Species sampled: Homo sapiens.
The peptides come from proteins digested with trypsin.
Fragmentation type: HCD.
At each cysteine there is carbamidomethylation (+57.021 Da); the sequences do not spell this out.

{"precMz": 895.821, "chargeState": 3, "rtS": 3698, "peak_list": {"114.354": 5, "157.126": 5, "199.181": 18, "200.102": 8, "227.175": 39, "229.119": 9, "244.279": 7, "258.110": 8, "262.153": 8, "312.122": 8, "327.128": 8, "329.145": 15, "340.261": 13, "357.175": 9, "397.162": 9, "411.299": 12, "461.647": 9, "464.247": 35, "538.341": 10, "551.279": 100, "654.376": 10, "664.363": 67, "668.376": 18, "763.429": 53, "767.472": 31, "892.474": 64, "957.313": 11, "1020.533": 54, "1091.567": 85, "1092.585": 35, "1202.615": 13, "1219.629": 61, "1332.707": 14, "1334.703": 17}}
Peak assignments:
| m/z | ion |
|---|---|
| 199.181 | a2 |
| 200.102 | internal AQ |
| 227.175 | b2 |
| 229.119 | internal EV |
| 258.110 | internal QE |
| 262.153 | y2 |
| 329.145 | internal AQE |
| 340.261 | b3 |
| 357.175 | internal QEV |
| 411.299 | b4 |
| 464.247 | y4 |
| 551.279 | y5 |
| 664.363 | y6 |
| 763.429 | y7 |
| 767.472 | b7 |
| 892.474 | y8 |
| 1020.533 | y9 |
| 1091.567 | y10 |
| 1202.615 | y11-17 |
| 1219.629 | y11 |
| 1332.707 | y12 |
Peptide: LLLAQEVQLDQTLQAQEVLSTTSR at M+1
Est. probability: 90%
Chemical formula: C115H198N32O41 | Calculated monoisotopic mass: 2683.4392 Da | Share of listed intensity explained: 82% | Backbone bonds with an ion: 14 of 23 | Protein: Scavenger receptor class A member 3 (SCARA3, Q6AZY7) | Organism: Homo sapiens | Observed mass: 2684.441 Da (M+1 peak) | Order not fixed by the main ion series: Q5-V7, Q8-T12, S23-R24